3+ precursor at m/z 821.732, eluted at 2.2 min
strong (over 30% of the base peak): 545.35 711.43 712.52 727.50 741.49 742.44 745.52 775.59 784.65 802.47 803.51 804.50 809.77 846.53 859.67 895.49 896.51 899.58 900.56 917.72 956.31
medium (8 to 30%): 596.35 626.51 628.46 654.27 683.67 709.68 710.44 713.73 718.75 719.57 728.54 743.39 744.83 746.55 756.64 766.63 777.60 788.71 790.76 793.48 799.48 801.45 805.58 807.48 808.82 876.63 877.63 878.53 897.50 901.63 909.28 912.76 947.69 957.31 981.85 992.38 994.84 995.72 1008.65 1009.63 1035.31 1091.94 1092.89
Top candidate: VSDTAATVTGYADTTIALDNSTFK at M+1, likely
Measured neutral mass: 2462.174 Da (M+1 peak)
Peak labels: 545.35: b6+, 596.35: y5+, 711.43: y6+, 712.52: y6+ iso1, 745.52: b8+, 775.59: b16-H2O++, 784.65: b16++, 807.48: y7-NH3+, 846.53: b9+, 859.67: y16++, 876.63: b18++, 895.49: y8+, 896.51: y8+ iso1, 909.28: y17++, 1008.65: y9+

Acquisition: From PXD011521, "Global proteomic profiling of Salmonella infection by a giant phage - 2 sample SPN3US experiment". Cleavage enzyme: trypsin. The mass spectrometer was LTQ Orbitrap Velos. MS2 resolution: low (0.5 m/z tolerance).